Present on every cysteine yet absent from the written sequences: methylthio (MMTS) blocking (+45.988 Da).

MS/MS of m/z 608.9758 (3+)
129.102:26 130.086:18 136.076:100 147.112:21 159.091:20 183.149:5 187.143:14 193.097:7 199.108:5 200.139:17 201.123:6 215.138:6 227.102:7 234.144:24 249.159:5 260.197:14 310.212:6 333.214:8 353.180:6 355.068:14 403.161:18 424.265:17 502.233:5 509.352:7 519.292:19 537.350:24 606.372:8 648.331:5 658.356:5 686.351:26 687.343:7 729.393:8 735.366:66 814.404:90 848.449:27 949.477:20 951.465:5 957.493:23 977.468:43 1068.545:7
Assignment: RPVAICAGYLSEWVSK, almost certain, 99%
Modified residues: only the fixed ones
Elemental formula: C82H129N21O22S2
Calculated monoisotopic mass: 1823.9062 Da
Precursor mass error: -0.4 ppm
Bonds covered: 11 of 15
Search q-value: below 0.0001
Organism: Saccharomyces cerevisiae
Neutral mass: 1823.906 Da
Stretches of unproven order: R1-A4, A7-G8
Peak labels:
129.102 26 y1-H2O+
130.086 18 y1-NH3+
136.076 100 immonium Y
147.112 21 y1+
159.091 20 immonium W
183.149 5 ?
187.143 14 ?
193.097 7 ?
199.108 5 ?
200.139 17 ?
201.123 6 internal LS
215.138 6 ?
227.102 7 ?
234.144 24 y2+
249.159 5 ?
260.197 14 ?
310.212 6 ?
333.214 8 y3+
353.180 6 ?
355.068 14 ?
403.161 18 internal SEW
424.265 17 b4+
502.233 5 ?
509.352 7 a5+
519.292 19 y4+
537.350 24 b5+
606.372 8 ?
648.331 5 y5+
658.356 5 a6+
686.351 26 b6+
687.343 7 ?
729.393 8 ?
735.366 66 y6+
814.404 90 b8+
848.449 27 y7+
949.477 20 a9+
951.465 5 ?
957.493 23 ?
977.468 43 b9+
1068.545 7 ?

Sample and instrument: Origin (species): Saccharomyces cerevisiae. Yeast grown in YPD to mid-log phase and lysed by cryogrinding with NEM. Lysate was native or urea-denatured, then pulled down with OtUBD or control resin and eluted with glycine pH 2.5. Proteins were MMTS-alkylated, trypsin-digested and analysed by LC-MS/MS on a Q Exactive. The sample: material: whole cell lysate, affinity pulldown eluate; medium: YPD; time: mid-exponential phase. Protease for the digest: trypsin. The instrument used was Q Exactive.